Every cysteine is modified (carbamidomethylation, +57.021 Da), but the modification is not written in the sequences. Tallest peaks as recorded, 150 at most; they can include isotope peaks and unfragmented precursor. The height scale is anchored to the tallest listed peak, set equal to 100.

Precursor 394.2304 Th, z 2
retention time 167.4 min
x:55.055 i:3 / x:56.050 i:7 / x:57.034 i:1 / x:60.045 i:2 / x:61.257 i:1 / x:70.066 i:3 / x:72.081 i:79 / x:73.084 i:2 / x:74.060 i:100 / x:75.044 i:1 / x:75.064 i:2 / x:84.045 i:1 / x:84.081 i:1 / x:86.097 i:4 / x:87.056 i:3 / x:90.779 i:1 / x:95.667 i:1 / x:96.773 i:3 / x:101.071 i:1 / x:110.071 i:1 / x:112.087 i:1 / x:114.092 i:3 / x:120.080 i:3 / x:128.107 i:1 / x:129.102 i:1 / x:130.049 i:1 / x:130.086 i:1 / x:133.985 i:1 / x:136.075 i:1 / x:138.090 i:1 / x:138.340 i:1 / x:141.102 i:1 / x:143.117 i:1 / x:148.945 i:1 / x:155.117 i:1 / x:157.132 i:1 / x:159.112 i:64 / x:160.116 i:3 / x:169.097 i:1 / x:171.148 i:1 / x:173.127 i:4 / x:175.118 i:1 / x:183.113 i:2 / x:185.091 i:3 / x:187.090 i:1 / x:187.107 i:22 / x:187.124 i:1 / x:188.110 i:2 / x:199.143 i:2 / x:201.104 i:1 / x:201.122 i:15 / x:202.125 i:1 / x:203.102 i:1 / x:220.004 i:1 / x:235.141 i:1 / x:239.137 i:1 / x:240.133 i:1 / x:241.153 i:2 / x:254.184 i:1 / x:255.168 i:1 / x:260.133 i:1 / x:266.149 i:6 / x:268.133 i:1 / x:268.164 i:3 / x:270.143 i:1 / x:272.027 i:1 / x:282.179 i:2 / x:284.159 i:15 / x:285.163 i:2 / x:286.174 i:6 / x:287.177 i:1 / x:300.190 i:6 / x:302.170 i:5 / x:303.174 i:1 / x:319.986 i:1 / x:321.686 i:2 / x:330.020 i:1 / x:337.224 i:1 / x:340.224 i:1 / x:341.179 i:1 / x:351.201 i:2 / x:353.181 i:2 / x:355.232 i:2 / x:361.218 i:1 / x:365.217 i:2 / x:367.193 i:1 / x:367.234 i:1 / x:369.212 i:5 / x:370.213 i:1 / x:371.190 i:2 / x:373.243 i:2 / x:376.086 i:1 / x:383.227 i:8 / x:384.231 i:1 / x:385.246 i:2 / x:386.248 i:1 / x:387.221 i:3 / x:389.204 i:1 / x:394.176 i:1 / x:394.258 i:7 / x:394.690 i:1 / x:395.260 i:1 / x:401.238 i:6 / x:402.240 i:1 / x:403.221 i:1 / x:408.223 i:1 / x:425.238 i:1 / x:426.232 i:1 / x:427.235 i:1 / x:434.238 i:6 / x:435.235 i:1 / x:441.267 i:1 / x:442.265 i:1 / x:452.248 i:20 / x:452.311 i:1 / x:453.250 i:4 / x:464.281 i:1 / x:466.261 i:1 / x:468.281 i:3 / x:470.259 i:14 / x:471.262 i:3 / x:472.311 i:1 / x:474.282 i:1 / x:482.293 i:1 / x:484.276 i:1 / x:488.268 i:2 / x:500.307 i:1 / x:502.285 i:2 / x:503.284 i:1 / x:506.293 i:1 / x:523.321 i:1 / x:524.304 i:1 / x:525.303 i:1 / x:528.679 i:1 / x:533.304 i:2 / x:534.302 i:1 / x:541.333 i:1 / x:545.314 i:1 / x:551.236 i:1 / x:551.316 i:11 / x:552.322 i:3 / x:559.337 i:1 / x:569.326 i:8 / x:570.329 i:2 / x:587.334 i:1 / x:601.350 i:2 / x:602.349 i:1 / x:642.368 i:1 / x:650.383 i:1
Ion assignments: 187.11 -> y2 +PA | 300.19 -> y3 +L | 387.22 -> y4 +S | 500.31 -> y5 +L | 401.24 -> b3 +RML | 488.27 -> b4 +S | 601.35 -> b5 +L | 169.10 -> y2-H2O | 282.18 -> y3-H2O | 369.21 -> y4-H2O | 482.29 -> y5-H2O | 270.14 -> b2-H2O | 383.23 -> b3-H2O | 470.26 -> b4-H2O | 373.24 -> a3 | 60.05 -> imm S | 70.07 -> imm P | 86.10 -> imm L/I | 112.09 -> imm R-NH3 | 188.11 -> y2+i | 370.21 -> y4-H2O+i | 384.23 -> b3-H2O+i | 402.24 -> b3+i | 471.26 -> b4-H2O+i | 602.35 -> b5+i
Possible sequences:
  RMLSLPA - possible, 55%
Precursor neutral mass: 786.446 Da

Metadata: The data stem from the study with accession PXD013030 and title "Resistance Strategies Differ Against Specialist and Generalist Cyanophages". Recorded for this sample: organism: Synechococcus; treatment: cyanophage infection. Cleaved with trypsin. Spectra were recorded on Q Exactive using HCD fragmentation.